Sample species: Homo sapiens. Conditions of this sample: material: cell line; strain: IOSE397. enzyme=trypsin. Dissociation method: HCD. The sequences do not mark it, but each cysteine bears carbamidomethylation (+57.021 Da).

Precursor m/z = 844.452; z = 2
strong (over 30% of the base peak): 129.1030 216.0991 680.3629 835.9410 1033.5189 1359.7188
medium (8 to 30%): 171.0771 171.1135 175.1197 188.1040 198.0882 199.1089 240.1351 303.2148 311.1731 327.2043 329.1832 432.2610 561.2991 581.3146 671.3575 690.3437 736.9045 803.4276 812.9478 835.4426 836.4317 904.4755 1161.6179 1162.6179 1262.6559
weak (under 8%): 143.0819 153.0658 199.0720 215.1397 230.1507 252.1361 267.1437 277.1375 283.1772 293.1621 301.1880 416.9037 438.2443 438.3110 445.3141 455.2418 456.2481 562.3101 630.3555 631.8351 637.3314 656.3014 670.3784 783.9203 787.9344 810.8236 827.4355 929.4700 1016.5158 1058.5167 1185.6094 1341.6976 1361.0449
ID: NTLPTKETIEQ[Deamidated]EKR
Certainty: confident, 99%
PTMs: deamidation on Q11
Elemental formula: C71H122N20O27
Theoretical neutral mass: 1686.8788 Da
Bonds covered: 12 of 13
Protein: Thymosin beta-10 (TMSB10, P63313)
Location: 27-40
Residues whose order the peaks leave open: N1-T2
Matched peaks:
- 171.1135: int PT-CO
- 175.1197: y1
- 188.1040: a2
- 198.0882: b2-H2O
- 199.0720: b2-NH3
- 199.1089: int PT
- 215.1397: int TL
- 216.0991: b2
- 230.1507: int TK
- 301.1880: a3
- 303.2148: y2
- 311.1731: b3-H2O
- 327.2043: int PTK
- 329.1832: b3
- 432.2610: y3
- 456.2481: int PTKE
- 561.2991: y4
- 581.3146: y9^2
- 631.8351: y10^2
- 670.3784: int PTKETI
- 671.3575: y11-H2O^2
- 680.3629: y11^2
- 690.3437: y5
- 736.9045: y12^2
- 803.4276: y6
- 835.4426: precursor-H2O^2
- 835.9410: precursor-NH3^2
- 904.4755: y7
- 1033.5189: y8
- 1161.6179: y9
- 1162.6179: y9 iso1
- 1262.6559: y10
- 1341.6976: y11-H2O
- 1359.7188: y11